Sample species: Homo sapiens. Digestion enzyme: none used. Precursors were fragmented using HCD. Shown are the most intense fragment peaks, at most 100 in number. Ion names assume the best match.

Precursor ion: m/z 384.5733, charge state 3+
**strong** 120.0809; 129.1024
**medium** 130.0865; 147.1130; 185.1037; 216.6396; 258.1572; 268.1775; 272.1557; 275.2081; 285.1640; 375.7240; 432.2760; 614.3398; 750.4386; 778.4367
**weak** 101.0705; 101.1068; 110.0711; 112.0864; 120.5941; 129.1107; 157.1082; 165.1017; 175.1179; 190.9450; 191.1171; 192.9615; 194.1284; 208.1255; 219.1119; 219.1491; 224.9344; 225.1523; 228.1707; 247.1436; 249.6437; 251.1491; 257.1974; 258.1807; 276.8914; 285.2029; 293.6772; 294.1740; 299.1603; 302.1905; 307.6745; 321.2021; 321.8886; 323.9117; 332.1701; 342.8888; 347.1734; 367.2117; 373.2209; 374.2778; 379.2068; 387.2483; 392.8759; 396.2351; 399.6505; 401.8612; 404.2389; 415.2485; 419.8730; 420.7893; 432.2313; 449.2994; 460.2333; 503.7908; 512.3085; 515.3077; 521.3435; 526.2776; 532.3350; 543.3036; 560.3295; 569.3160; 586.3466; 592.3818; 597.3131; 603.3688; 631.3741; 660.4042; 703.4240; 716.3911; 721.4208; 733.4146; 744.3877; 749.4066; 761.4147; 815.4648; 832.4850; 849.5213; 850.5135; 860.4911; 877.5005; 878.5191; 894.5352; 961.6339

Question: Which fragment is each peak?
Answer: 147.1130 [y1 +K]; 275.2081 [y2 +K]; 374.2778 [y3 +V]; 521.3435 [y4 +F]; 592.3818 [y5 +A]; 512.3085 [y8²⁺ +RFQ]; 285.2029 [b2 +KR]; 432.2760 [b3 +F]; 216.6396 [b3²⁺]; 560.3295 [b4 +Q]; 631.3741 [b5 +A]; 778.4367 [b6 +F]; 877.5005 [b7 +V]; 129.1024 [y1-H2O]; 130.0865 [y1-NH3]; 257.1974 [y2-H2O]; 258.1807 [y2-NH3]; 703.4240 [y6-NH3]; 503.7908 [y8-NH3²⁺]; 268.1775 [b2-NH3]; 415.2485 [b3-NH3]; 208.1255 [b3-NH3²⁺]; 543.3036 [b4-NH3]; 272.1557 [b4-NH3²⁺]; 614.3398 [b5-NH3]; 307.6745 [b5-NH3²⁺]; 761.4147 [b6-NH3]; 101.1068 [a1]; 532.3350 [a4]; 603.3688 [a5]; 750.4386 [a6]; 191.1171 [internal AF-CO]; 219.1119 [internal AF]; 219.1491 [internal FV-CO]; 228.1707 [internal VK]; 247.1436 [internal FV]; 347.1734 [internal FQA]; 101.0705 [immonium Q]; 112.0864 [immonium R-NH3]; 120.0809 [immonium F]

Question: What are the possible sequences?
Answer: KRFQAFVKK, firm

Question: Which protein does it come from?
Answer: A-kinase anchor protein 13 (AKAP13, Q12802), residues 2119 to 2127.